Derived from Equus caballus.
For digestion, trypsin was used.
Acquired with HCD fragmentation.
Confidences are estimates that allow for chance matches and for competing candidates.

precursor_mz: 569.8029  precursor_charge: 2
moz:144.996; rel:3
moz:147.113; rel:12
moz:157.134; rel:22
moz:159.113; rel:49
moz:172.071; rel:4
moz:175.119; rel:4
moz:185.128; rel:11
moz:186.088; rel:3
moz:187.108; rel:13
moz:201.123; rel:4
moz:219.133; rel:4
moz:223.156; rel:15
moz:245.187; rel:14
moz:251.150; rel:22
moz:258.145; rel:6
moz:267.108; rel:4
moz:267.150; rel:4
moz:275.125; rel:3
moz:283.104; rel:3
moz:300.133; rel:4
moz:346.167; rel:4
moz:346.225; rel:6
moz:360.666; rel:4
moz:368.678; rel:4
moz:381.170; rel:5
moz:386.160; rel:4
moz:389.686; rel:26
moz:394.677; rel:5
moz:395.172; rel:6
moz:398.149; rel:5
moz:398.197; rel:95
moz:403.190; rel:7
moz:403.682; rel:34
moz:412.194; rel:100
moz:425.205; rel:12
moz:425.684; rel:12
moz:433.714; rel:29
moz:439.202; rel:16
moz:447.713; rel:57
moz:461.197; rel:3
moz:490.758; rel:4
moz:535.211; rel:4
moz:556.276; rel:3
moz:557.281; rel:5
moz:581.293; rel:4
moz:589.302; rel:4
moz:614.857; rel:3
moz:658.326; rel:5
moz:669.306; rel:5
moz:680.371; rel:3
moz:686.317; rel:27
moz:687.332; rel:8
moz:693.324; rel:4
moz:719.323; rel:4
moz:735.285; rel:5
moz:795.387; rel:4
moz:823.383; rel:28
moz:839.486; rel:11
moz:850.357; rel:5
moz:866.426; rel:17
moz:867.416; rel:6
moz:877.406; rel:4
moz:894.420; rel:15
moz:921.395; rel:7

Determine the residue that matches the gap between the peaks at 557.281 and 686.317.
Observed difference: 129.036. Matching residue: glutamate (E). Residue mass: 129.043.

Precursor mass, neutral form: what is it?
1137.591 Da [(m/z − 1.00728) × 2].

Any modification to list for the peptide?
No modifications to list.

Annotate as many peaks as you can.
245.187 -> y2, 839.486 -> y7, 172.071 -> b2, 300.133 -> b3, 557.281 -> b5, 686.317 -> b6, 823.383 -> b7, 412.194 -> b7 2+, 894.420 -> b8, 447.713 -> b8 2+, 283.104 -> b3-NH3, 669.306 -> b6-NH3, 403.190 -> b7-H2O 2+, 403.682 -> b7-NH3 2+, 877.406 -> b8-NH3, 439.202 -> b8-NH3 2+, 658.326 -> a6, 795.387 -> a7, 866.426 -> a8, 157.134 -> int AL-CO, 185.128 -> int AL, 186.088 -> int GQ, 267.108 -> int EH

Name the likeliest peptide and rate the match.
1. NGQTREHALL	good, 95%

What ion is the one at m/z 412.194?
The peak at m/z 412.194 comes from b7 2+, that is, the first 7 residues (NGQTREH), charge 2+.